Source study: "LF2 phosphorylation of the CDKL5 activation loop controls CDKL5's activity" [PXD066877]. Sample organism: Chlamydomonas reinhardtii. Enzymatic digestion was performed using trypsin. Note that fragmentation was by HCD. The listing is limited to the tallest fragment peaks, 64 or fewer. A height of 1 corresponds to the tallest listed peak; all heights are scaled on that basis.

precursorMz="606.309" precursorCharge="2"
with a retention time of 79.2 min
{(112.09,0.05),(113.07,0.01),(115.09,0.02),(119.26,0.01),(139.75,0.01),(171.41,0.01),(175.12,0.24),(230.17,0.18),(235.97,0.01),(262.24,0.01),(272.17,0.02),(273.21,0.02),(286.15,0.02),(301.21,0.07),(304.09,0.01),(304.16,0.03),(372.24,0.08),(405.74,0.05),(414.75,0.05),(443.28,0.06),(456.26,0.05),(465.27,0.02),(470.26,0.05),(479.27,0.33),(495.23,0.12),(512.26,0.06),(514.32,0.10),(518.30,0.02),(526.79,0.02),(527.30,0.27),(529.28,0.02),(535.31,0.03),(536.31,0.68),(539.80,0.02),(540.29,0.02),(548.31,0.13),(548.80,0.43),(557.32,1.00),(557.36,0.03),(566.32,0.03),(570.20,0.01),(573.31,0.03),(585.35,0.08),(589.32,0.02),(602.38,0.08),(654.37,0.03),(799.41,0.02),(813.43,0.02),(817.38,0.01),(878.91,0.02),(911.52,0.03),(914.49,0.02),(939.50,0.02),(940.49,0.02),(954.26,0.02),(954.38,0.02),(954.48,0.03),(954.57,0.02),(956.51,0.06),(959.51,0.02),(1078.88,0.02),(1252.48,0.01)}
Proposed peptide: (+229.16)-AAAAAS(+79.97)RER
ID confidence: 0.99
Calculated mass: 1210.6022 Da
Matched intensity: 42%
Bond coverage: 7 of 8
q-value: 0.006
Taxon: Chlamydomonas reinhardtii
Stretches of unproven order: S6-R7
Assignments:
{(112.09,0.05) = imm. R-NH3,(113.07,0.01) = ?,(115.09,0.02) = ?,(119.26,0.01) = ?,(139.75,0.01) = ?,(171.41,0.01) = ?,(175.12,0.24) = y1,(230.17,0.18) = tag ion,(235.97,0.01) = ?,(262.24,0.01) = ?,(272.17,0.02) = ?,(273.21,0.02) = a1,(286.15,0.02) = y2-H2O,(301.21,0.07) = b1,(304.09,0.01) = ?,(304.16,0.03) = y2,(372.24,0.08) = b2,(405.74,0.05) = b7-H3PO4++,(414.75,0.05) = ?,(443.28,0.06) = b3,(456.26,0.05) = ?,(465.27,0.02) = ?,(470.26,0.05) = b8-H3PO4++,(479.27,0.33) = ?,(495.23,0.12) = ?,(512.26,0.06) = ?,(514.32,0.10) = b4,(518.30,0.02) = ?,(526.79,0.02) = ?,(527.30,0.27) = ?,(529.28,0.02) = y4-H3PO4,(535.31,0.03) = ?,(536.31,0.68) = ?,(539.80,0.02) = ?,(540.29,0.02) = ?,(548.31,0.13) = ?,(548.80,0.43) = ?,(557.32,1.00) = precursor-H3PO4++,(557.36,0.03) = a5,(566.32,0.03) = ?,(570.20,0.01) = ?,(573.31,0.03) = ?,(585.35,0.08) = b5,(589.32,0.02) = ?,(602.38,0.08) = ?,(654.37,0.03) = b6-H3PO4,(799.41,0.02) = ?,(813.43,0.02) = y8-H3PO4,(817.38,0.01) = ?,(878.91,0.02) = ?,(911.52,0.03) = ?,(914.49,0.02) = ?,(939.50,0.02) = ?,(940.49,0.02) = ?,(954.26,0.02) = ?,(954.38,0.02) = ?,(954.48,0.03) = ?,(954.57,0.02) = ?,(956.51,0.06) = ?,(959.51,0.02) = ?,(1078.88,0.02) = ?,(1252.48,0.01) = ?}